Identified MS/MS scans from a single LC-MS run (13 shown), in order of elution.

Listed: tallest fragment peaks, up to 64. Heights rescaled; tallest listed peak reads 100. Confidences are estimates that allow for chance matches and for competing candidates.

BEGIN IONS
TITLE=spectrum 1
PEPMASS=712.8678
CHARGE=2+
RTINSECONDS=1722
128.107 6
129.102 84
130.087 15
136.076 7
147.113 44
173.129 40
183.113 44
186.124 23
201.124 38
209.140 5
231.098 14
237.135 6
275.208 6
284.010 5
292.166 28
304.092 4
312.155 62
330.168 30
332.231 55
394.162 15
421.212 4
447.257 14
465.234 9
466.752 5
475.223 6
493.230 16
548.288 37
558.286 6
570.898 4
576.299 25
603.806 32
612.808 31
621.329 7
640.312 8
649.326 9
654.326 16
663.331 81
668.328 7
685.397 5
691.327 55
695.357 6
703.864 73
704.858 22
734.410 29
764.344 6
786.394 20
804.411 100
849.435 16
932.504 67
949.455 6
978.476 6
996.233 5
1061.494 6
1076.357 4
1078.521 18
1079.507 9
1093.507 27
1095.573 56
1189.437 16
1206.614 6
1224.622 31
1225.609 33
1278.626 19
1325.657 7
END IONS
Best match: VTEYKIDEDGKK
Match confidence: 0.99
Lower-ranked matches: n/a
Peak identities: y1 147.113, y2 275.208, y3 332.231, y4 447.257, y5 576.299, y6 691.327, y7 804.411, y8 932.504, y8^2 466.752, y9 1095.573, y9^2 548.288, y10 1224.622, y10^2 612.808, y11 1325.657, y11^2 663.331, b2 201.124, b3 330.168, b4 493.230, b5 621.329, b6 734.410, b7 849.435, b8 978.476, b9 1093.507, b11 1278.626, y1-18 129.102, y1-17 130.087, y5-18 558.286, y7-18 786.394, y10-18 1206.614, y10-18^2 603.806, y11-18^2 654.326, b2-18 183.113, b3-18 312.155, b4-18 475.223, a2 173.129, a4 465.234, precursor-18^2 703.864, int. GK 186.124, int. TE 231.098, int. YK 292.166, int. TEY 394.162, int. EYK 421.212, immonium Y 136.076

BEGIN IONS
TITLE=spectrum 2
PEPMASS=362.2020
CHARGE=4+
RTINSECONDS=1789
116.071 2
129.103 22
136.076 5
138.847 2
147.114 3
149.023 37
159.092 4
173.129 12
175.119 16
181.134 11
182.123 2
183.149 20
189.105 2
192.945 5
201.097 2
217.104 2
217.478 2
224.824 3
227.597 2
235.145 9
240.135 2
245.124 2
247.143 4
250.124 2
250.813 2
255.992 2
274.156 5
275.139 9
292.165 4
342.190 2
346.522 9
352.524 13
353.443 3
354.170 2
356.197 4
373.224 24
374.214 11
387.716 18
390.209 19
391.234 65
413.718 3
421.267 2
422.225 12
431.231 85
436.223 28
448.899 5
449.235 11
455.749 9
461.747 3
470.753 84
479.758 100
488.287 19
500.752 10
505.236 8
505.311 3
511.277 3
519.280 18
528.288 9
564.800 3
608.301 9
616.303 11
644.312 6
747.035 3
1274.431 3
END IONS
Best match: KYVPPSLRDGASR
Match confidence: 0.99
Lower-ranked matches: n/a
Peak identities: y1 175.119, y4 390.209, y5 505.236, y7^2 387.716, y8^2 431.231, y9^2 479.758, y10^2 528.288, y10^3 352.524, b2 292.165, b3 391.234, b4 488.287, y2-17 245.124, y6-17 644.312, y8-18^2 422.225, y9-18^2 470.753, y10-18^2 519.280, b2-18 274.156, b2-17 275.139, b3-18 373.224, immonium Y 136.076

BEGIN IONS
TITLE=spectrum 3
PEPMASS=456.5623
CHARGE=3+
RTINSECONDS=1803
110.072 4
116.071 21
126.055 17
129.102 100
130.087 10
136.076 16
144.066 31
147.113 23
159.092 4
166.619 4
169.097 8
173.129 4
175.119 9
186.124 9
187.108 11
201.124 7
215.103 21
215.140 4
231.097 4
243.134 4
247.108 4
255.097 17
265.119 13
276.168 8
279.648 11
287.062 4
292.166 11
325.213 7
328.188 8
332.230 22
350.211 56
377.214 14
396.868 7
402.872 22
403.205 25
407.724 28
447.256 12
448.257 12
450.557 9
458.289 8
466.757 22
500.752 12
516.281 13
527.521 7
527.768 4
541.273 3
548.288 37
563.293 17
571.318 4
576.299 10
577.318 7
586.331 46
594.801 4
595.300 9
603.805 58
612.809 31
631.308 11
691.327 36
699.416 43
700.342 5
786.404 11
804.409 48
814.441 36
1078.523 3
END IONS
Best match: [+42.0106]-TEYKIDEDGKK
Match confidence: 0.99
Lower-ranked matches: n/a
Peak identities: y1 147.113, y3 332.230, y3^2 166.619, y4 447.256, y5 576.299, y6 691.327, y7 804.409, y8^2 466.757, y9^2 548.288, y10^2 612.809, b1 144.066, y1-18 129.102, y1-17 130.087, y5-18^2 279.648, y7-18 786.404, y10-18^2 603.805, b2-18 255.097, a1 116.071, precursor-18^3 450.557, immonium Y 136.076

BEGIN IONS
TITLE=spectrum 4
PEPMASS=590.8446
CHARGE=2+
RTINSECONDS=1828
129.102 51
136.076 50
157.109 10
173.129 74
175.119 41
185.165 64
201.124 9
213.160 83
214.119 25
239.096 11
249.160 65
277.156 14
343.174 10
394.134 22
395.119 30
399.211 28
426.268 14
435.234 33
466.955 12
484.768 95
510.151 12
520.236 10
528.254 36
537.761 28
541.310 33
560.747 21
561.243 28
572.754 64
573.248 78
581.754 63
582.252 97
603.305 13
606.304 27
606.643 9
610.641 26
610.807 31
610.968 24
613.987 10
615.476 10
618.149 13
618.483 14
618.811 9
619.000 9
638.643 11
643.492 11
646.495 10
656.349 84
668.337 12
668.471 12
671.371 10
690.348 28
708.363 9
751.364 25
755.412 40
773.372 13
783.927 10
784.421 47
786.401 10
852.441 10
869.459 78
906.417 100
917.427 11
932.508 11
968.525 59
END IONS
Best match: VLVNVKEHSR
Match confidence: 0.99
Lower-ranked matches: n/a
Peak identities: y1 175.119, y3 399.211, y4 528.254, y5 656.349, y6 755.412, y7 869.459, y7^2 435.234, y8 968.525, y8^2 484.768, y9^2 541.310, b2 213.160, b4 426.268, y1-18 157.109, y7-17 852.441, a2 185.165

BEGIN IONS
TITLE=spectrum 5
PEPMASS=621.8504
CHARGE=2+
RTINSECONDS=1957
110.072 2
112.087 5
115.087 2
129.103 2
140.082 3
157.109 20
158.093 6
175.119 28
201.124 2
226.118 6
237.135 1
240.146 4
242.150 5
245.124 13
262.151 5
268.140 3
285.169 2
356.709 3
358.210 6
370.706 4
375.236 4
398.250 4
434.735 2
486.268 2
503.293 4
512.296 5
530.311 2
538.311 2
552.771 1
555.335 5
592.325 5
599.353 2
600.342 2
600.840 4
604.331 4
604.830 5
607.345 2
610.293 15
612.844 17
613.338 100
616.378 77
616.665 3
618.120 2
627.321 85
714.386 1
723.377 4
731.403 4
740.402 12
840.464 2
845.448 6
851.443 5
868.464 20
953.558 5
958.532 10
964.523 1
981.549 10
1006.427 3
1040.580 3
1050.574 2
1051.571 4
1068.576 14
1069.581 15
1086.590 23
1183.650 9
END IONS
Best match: RQINDIQLSR
Match confidence: 0.99
Lower-ranked matches: n/a
Peak identities: y1 175.119, y2 262.151, y3 375.236, y4 503.293, y5 616.378, y6 731.403, y7 845.448, y8 958.532, y9 1086.590, b2 285.169, b3 398.250, b4 512.296, b5 627.321, b6 740.402, b6^2 370.706, b7 868.464, b7^2 434.735, b8 981.549, b9 1068.576, y1-18 157.109, y1-17 158.093, y2-17 245.124, y3-17 358.210, y4-17 486.268, y5-17 599.353, b2-17 268.140, b5-17 610.293, b6-17 723.377, b7-17 851.443, b8-17 964.523, b9-18 1050.574, a7 840.464, a8 953.558, a9 1040.580, precursor-18^2 612.844, precursor-17^2 613.338, int. LS 201.124, int. QI 242.150, immonium R-17 112.087, b9 M+1 1069.581

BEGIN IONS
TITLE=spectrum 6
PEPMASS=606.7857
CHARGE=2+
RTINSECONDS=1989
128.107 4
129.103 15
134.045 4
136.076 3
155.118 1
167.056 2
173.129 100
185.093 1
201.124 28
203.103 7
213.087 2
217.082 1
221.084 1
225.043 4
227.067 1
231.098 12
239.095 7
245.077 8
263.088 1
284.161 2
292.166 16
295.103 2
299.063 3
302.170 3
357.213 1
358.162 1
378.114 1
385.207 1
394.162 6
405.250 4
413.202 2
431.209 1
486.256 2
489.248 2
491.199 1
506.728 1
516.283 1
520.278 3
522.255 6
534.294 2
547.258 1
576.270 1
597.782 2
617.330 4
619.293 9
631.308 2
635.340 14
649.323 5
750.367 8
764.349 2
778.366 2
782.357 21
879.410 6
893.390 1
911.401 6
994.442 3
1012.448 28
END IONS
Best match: TVTEYKIDED
Match confidence: 0.99
Lower-ranked matches: n/a
Peak identities: y1 134.045, y2 263.088, y3 378.114, y4 491.199, y5 619.293, y6 782.357, y7 911.401, y8 1012.448, y8^2 506.728, b2 201.124, b3 302.170, y2-18 245.077, y6-18 764.349, y7-18 893.390, y8-18 994.442, y9-18^2 547.258, b3-18 284.161, b4-18 413.202, b5-18 576.270, a2 173.129, precursor-18^2 597.782, int. TE-28 203.103, int. TE-18 213.087, int. TE 231.098, int. YK 292.166, int. KID 357.213, int. IDE 358.162, int. TEY 394.162, int. YKI 405.250, int. KIDE 486.256, int. YKID 520.278, int. TEYK 522.255, int. EYKI 534.294, immonium Y 136.076

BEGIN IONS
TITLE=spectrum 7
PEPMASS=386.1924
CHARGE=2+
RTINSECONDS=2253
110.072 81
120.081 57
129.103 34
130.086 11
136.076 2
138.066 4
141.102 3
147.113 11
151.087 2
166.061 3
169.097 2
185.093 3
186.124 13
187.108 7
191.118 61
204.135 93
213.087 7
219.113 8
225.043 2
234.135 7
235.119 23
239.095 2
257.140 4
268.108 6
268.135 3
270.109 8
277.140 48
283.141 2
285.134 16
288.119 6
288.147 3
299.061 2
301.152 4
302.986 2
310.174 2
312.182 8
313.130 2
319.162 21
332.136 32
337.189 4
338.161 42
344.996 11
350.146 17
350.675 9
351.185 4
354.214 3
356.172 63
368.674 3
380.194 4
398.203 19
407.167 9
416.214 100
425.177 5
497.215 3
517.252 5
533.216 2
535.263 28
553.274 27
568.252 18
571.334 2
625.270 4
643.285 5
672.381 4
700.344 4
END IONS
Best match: AFHPDGK
Match confidence: 0.99
Lower-ranked matches: n/a
Peak identities: y1 147.113, y2 204.135, y3 319.162, y4 416.214, y5 553.274, y5^2 277.140, y6 700.344, y6^2 350.675, b2 219.113, b3 356.172, b5 568.252, b6 625.270, y1-18 129.103, y1-17 130.086, y2-18 186.124, y2-17 187.108, y3-18 301.152, y4-18 398.203, y5-18 535.263, y5-18^2 268.135, b3-18 338.161, a2 191.118, int. PD-28 185.093, int. PD 213.087, int. HP 235.119, int. FH-28 257.140, int. PDG 270.109, int. FH 285.134, int. HPD 350.146, int. HPDG 407.167, int. FHPD 497.215, immonium H 110.072, immonium F 120.081

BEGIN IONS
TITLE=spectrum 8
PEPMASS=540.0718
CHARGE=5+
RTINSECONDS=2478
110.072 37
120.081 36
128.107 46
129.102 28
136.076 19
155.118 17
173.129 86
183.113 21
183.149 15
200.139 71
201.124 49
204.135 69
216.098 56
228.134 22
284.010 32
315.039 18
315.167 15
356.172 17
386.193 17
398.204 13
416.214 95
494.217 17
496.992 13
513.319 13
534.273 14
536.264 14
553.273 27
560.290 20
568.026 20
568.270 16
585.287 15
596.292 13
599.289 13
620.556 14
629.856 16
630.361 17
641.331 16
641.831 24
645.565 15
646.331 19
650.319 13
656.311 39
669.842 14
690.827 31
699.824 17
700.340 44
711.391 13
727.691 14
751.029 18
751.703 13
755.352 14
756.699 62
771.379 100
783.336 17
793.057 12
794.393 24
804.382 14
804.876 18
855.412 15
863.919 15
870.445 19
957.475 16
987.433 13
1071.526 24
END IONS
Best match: [+42.0106]-EEEFGRVKGHFGPINSVAFHPDGK
Match confidence: 0.90
Lower-ranked matches: n/a
Peak identities: y2 204.135, y4 416.214, y5 553.273, y6 700.340, y7 771.379, y7^2 386.193, y8 870.445, y9 957.475, y10 1071.526, y10^2 536.264, y12^2 641.331, y13^2 669.842, y1-18 129.102, y4-18 398.204, b12-17^2 699.824, int. INS 315.167, int. AFH 356.172, immonium H 110.072, immonium F 120.081, y12^2 M+1 641.831

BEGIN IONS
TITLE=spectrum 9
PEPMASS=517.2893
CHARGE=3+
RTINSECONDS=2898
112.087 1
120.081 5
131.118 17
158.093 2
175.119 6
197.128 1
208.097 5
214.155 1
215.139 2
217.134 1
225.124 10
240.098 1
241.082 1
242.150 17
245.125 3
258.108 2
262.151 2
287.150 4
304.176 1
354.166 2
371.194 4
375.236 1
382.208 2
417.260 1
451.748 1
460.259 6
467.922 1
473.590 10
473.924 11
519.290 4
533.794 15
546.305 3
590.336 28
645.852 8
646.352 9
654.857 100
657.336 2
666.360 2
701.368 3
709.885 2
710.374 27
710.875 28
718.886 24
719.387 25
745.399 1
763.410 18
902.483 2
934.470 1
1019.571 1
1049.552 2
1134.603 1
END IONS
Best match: LQELFRPFGSISR
Match confidence: 0.99
Lower-ranked matches: n/a
Peak identities: y1 175.119, y2 262.151, y3 375.236, y5 519.290, y6 666.360, y7 763.410, y7^2 382.208, y8^2 460.259, y9^2 533.794, y10^2 590.336, y11^2 654.857, y12^2 718.886, b2 242.150, b3 371.194, y1-17 158.093, y2-17 245.125, y7-18 745.399, y8-17 902.483, y8-17^2 451.748, y9-17 1049.552, y11-18^2 645.852, y12-18^2 709.885, y12-17^2 710.374, b2-17 225.124, b3-17 354.166, a2 214.155, int. QE-18 240.098, int. QE 258.108, int. FR 304.176, int. LFR 417.260, int. ELFR 546.305, immonium R-17 112.087, immonium F 120.081, y11-18^2 M+1 646.352, y12-17^2 M+1 710.875, y12^2 M+1 719.387

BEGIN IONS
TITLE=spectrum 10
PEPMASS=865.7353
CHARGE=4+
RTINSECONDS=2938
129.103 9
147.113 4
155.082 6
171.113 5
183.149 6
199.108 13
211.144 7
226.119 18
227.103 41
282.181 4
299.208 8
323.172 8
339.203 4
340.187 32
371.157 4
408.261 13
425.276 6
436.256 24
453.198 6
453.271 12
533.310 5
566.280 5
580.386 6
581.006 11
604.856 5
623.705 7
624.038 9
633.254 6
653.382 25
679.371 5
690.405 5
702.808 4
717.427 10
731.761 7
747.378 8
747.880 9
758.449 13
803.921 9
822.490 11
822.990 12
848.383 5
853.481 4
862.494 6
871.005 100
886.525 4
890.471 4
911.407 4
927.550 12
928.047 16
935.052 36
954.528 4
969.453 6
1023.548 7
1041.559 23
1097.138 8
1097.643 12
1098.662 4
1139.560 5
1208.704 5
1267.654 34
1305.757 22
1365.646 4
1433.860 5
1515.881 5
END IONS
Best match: KGIPLATGDTSPEPELLPGAPLPPPKEVINGNIK
Match confidence: 0.90
Lower-ranked matches: n/a
Peak identities: y1 147.113, y11 1208.704, y11^2 604.856, y12 1305.757, y12^2 653.382, y14 1515.881, y14^2 758.449, y17^2 871.005, y17^3 581.006, y18^2 927.550, y21^2 1097.138, y21^3 731.761, b3 299.208, b6 580.386, b9 853.481, b10 954.528, b11 1041.559, b13 1267.654, b15^2 747.378, b16^2 803.921, y1-18 129.103, y17-17^2 862.494, b3-17 282.181, b11-18 1023.548, int. PG 155.082, int. GI 171.113, int. IP-28 183.149, int. PE-28 199.108, int. IP 211.144, int. PGA 226.119, int. PE 227.103, int. PGAP 323.172, int. LPGA 339.203, int. PEL 340.187, int. PGAPL 436.256, int. PEPE 453.198, int. PELL 453.271, int. PGAPLP 533.310, int. PEPEL 566.280, int. PEPELL 679.371, b15^2 M+1 747.880, y18^2 M+1 928.047, y21^2 M+1 1097.643

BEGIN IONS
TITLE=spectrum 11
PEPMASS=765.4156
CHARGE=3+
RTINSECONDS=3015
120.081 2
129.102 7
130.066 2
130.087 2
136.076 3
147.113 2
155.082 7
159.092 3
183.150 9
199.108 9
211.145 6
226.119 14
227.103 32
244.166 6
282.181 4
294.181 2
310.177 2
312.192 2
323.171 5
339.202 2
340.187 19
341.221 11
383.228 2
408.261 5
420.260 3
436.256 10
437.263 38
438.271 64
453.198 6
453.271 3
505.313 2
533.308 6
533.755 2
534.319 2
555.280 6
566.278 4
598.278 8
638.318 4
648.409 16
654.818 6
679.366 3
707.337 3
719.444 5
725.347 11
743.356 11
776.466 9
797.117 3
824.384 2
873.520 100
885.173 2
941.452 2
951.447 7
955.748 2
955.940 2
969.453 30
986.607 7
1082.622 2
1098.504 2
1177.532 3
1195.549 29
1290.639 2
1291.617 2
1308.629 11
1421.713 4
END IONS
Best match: PLATGDTSPEPELLPGAPLPPPK
Match confidence: 0.99
Lower-ranked matches: n/a
Peak identities: y1 147.113, y2 244.166, y3 341.221, y4 438.271, y6 648.409, y7 719.444, y8 776.466, y9 873.520, y9^2 437.263, y10 986.607, b2 211.145, b3 282.181, b4 383.228, b6 555.280, b8 743.356, b10 969.453, b12 1195.549, b13 1308.629, b14 1421.713, y1-18 129.102, y1-17 130.087, y4-18 420.260, b7-18 638.318, b8-18 725.347, b10-18 951.447, b12-18 1177.532, b13-18 1290.639, a2 183.150, a10 941.452, int. PG 155.082, int. PE-28 199.108, int. PGA 226.119, int. PE 227.103, int. PGAP 323.171, int. LPGA 339.202, int. PEL 340.187, int. PGAPL 436.256, int. PEPE 453.198, int. PELL 453.271, int. PGAPLP 533.308, int. PEPEL 566.278, int. PEPELL 679.366

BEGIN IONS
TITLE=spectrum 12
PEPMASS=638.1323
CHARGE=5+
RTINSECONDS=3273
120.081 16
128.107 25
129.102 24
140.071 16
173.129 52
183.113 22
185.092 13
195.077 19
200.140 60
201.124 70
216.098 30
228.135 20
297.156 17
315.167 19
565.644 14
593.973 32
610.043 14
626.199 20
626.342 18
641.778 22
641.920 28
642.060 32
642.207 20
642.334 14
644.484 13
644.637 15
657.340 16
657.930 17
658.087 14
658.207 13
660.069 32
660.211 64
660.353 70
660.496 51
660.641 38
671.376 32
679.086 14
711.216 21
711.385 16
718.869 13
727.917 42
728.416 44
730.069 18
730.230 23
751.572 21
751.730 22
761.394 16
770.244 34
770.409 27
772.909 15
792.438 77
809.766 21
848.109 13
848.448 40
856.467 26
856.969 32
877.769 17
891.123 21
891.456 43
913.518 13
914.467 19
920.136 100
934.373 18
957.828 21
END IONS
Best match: VTNLSEDTRETDLQELFRPFGSISRIY
Match confidence: 0.90
Lower-ranked matches: n/a
Peak identities: y12^2 728.416, y14^2 856.969, y15^2 913.518, y21^3 848.448, y22^3 891.456, b2 201.124, b3 315.167, b2-18 183.113, b3-18 297.156, a2 173.129, immonium F 120.081

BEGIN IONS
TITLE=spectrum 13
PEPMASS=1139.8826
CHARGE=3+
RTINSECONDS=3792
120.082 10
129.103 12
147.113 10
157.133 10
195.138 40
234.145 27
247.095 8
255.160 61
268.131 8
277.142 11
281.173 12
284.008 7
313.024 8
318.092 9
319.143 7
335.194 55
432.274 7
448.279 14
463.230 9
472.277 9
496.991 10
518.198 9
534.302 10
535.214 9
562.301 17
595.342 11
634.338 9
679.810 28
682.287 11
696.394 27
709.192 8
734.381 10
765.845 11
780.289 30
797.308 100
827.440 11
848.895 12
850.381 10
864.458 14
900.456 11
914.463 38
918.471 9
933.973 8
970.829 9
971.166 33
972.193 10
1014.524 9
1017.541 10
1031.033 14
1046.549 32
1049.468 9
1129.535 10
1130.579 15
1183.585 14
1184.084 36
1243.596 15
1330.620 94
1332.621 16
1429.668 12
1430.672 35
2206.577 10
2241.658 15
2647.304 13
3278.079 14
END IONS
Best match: KKFGNSEFDPPGPNVATTTVSDDVSMTFITSK
Match confidence: 0.90
Lower-ranked matches: n/a
Peak identities: y1 147.113, y2 234.145, y3 335.194, y4 448.279, y5 595.342, y6 696.394, y7 827.440, y8 914.463, y11 1243.596, y12 1330.620, b2^2 129.103, int. SDD 318.092, int. FGN 319.143, int. PPGPN 463.230, int. PPGPNV 562.301, immonium F 120.082

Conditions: organism=Homo sapiens. Fragmented using HCD.